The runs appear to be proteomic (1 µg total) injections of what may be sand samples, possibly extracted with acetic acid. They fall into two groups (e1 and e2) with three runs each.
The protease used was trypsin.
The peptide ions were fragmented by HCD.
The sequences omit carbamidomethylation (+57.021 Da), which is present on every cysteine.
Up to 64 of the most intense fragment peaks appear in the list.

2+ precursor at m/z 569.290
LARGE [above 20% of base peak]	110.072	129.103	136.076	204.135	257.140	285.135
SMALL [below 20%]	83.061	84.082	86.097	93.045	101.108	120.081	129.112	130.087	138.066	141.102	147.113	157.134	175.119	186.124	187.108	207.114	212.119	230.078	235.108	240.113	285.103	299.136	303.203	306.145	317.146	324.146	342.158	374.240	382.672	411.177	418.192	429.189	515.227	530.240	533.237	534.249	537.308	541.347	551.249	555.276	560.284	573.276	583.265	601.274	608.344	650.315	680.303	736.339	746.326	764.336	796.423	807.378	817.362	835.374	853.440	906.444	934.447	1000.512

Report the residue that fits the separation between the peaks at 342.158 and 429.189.
The match is serine (S): gap 87.031, residue mass 87.032.

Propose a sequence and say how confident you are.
{"HFGSTAYAVGK": "99%"}

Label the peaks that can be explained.
  84.082 immonium K-NH3
  101.108 immonium K
  110.072 immonium H
  120.081 immonium F
  129.103 y1-H2O
  130.087 y1-NH3
  136.076 immonium Y
  147.113 y1
  186.124 y2-H2O
  187.108 y2-NH3
  204.135 y2
  207.114 internal-AY-CO
  235.108 internal-AY
  257.140 a2
  285.135 b2
  303.203 y3
  306.145 internal-AYA
  317.146 internal-GSTA
  324.146 b3-H2O
  342.158 b3
  374.240 y4
  382.672 b7^2
  411.177 b4-H2O
  418.192 b8^2
  429.189 b4
  530.240 b5
  537.308 y5
  560.284 p-H2O^2
  573.276 a6
  583.265 b6-H2O
  601.274 b6
  608.344 y6
  736.339 a7
  746.326 b7-H2O
  764.336 b7
  796.423 y8
  807.378 a8
  817.362 b8-H2O
  835.374 b8
  853.440 y9
  906.444 a9
  934.447 b9
  1000.512 y10

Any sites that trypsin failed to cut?
The peptide contains none.

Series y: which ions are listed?
y1, y2, y3, y4, y5, y6, y8, y9 and y10.

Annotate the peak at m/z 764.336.
m/z: 764.336 | Ion: b7 | Description: the first 7 residues (HFGSTAY), charge 1+

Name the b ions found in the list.
b2, b3, b4, b5, b6, b7, b8 and b9.